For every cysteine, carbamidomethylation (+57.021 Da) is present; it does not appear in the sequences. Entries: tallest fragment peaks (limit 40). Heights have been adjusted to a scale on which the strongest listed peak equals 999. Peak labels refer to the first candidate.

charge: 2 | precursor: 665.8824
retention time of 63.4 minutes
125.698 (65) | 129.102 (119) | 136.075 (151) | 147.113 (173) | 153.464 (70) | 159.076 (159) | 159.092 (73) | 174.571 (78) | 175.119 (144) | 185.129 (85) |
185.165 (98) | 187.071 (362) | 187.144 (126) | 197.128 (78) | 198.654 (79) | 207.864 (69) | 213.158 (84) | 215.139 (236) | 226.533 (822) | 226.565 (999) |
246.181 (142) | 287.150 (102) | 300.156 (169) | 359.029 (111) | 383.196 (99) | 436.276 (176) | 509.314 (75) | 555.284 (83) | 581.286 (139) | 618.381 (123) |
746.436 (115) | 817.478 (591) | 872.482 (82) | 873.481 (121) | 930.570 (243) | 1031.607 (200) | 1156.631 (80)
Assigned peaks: 147.113 y1 +K | 246.181 y2 +V | 618.381 y6 | 746.436 y7 +Q | 817.478 y8 +A | 930.570 y9 +L | 1031.607 y10 +T | 187.071 b2 +GE | 300.156 b3 +L | 129.102 y1-H2O | 383.196 b4-H2O | 159.076 a2
Match: GELTLAQATSIVK (confidence 0.99)
Mods: none | Chemical formula: C58H103N15O20 | Matched intensity: 37% | Cleavages seen: 8 of 12 | Protein: Amidohydrolase-related domain-containing protein (FOMPIDRAFT_1062698, S8DWF2) | Observed mass: 1329.750 Da

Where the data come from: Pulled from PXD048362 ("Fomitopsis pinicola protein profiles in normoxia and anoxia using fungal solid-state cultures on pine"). Sample from Fomitopsis pinicola. Proteins were cut into peptides with trypsin. The instrument was Orbitrap Exploris 480.